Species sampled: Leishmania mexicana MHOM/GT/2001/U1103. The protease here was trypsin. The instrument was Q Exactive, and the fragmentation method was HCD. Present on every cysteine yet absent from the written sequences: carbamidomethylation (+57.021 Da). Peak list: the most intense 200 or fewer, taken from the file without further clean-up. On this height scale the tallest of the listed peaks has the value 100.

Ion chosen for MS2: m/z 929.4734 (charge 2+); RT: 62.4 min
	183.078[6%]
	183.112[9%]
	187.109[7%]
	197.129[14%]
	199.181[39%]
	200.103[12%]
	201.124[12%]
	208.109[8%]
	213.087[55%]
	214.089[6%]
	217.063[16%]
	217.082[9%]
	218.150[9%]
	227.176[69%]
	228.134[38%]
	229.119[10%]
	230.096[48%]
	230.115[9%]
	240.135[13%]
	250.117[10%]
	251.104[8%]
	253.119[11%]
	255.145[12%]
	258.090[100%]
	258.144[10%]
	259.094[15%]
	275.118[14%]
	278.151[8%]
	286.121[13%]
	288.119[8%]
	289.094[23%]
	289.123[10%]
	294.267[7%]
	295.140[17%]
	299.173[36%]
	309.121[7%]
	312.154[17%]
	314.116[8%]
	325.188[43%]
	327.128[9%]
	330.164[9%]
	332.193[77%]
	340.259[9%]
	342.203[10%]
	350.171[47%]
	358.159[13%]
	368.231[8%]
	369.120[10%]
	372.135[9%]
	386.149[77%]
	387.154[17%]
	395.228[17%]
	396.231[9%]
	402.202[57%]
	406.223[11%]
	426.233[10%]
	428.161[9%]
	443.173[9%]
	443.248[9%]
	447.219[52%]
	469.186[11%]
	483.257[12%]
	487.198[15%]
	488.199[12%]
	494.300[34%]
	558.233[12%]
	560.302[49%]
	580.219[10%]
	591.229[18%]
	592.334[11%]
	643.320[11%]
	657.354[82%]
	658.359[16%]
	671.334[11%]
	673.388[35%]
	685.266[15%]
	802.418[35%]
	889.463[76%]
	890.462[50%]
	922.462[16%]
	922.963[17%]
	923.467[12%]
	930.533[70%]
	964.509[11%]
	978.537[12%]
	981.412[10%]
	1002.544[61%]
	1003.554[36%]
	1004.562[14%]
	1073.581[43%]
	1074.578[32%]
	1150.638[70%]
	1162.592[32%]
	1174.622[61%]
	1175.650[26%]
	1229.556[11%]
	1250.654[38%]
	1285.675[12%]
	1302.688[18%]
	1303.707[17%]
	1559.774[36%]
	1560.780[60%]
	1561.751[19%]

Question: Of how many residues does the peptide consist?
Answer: Length: 17 residues.

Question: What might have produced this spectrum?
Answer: VAQPCQTALSELLDGQK - 99%

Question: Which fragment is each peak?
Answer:
258.144  y2-NH3
299.173  b3
312.154  internal-LSE-H2O
330.164  internal-LSE
332.193  y3
342.203  internal-LLD
386.149  internal-QPC
387.154  internal-QPC M+1
443.248  internal-LSEL
447.219  y4
487.198  internal-PCQT
558.233  internal-PCQTA
560.302  y5
673.388  y6
889.463  y8
890.462  y8 M+1
1002.544  y9
1003.554  y9 M+1
1004.562  y9 M+2
1073.581  y10
1074.578  y10 M+1
1174.622  y11
1302.688  y12
1559.774  y14
1560.780  y14 M+1

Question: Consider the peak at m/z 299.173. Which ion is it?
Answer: Ion: b3. m/z: 299.173. Corresponds to the first 3 residues (VAQ), charge 1+.

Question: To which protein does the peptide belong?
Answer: CCAAT-binding factor domain-containing protein (LMXM_36_1880, E9ASW0), residues 142 to 158.

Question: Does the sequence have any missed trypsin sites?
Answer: Count: 0.

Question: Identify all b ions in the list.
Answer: b3.